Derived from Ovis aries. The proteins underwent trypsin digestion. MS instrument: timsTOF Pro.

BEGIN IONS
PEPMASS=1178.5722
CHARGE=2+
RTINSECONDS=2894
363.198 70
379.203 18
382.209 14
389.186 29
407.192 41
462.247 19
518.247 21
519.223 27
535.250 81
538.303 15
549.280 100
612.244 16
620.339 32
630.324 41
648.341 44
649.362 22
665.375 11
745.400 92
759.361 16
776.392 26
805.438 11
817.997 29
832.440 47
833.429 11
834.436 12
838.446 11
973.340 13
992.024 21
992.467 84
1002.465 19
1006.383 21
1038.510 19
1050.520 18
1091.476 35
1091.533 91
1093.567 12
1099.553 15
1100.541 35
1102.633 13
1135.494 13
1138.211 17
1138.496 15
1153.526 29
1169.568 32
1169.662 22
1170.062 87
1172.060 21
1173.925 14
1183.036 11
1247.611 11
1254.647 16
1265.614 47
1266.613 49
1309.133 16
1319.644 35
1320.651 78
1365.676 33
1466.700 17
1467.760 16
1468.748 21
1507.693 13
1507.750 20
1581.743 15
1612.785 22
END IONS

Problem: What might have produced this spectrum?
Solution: SATFQIQNFDIVC[Carbamidomethyl]SPVWTSR (confidence 0.99)

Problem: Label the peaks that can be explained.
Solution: y3 363.198, y4 549.280, y6 745.400, y7 832.440, y8 992.467, y9 1091.533, y11 1319.644, y12 1466.700, y18 2+ 1099.553, b4 407.192, b5 535.250, b6 648.341, b7 776.392, b11 1265.614, b4-H2O 389.186, b6-H2O 630.324, b7-NH3 759.361, b10-NH3 1135.494, b11-H2O 1247.611, b13-NH3 1507.693, a6 620.339, precursor-H2O 2+ 1169.568, precursor-NH3 2+ 1170.062, b11 M+1 1266.613

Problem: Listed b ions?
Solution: b4, b5, b6, b7 and b11.

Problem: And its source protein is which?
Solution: Collagen type XII alpha 1 chain (COL12A1, A0AC11BEF1), residues 2700 to 2719; the same sequence is also encoded elsewhere (other genes: 1).